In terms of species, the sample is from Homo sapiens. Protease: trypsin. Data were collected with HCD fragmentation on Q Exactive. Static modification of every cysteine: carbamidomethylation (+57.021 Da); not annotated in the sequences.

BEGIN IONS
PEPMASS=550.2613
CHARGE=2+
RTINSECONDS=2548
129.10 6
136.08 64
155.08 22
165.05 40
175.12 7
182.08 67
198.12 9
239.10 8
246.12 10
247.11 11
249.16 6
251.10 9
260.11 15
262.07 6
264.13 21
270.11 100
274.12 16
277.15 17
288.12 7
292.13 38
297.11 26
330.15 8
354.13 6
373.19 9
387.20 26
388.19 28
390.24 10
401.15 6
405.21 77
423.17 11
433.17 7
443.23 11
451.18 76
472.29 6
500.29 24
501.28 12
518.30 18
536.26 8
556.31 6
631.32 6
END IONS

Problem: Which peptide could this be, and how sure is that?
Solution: QYLLMPGDY (near certain)

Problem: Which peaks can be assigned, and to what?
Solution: 182.08 = y1, 297.11 = y2, 354.13 = y3, 451.18 = y4, 292.13 = b2, 405.21 = b3, 518.30 = b4, 433.17 = y4-H2O, 274.12 = b2-H2O, 387.20 = b3-H2O, 388.19 = b3-NH3, 500.29 = b4-H2O, 501.28 = b4-NH3, 631.32 = b5-H2O, 264.13 = a2, 155.08 = internal-PG, 249.16 = internal-YL-CO, 270.11 = internal-PGD, 277.15 = internal-YL, 390.24 = internal-YLL, 401.15 = internal-MPGD, 136.08 = imm Y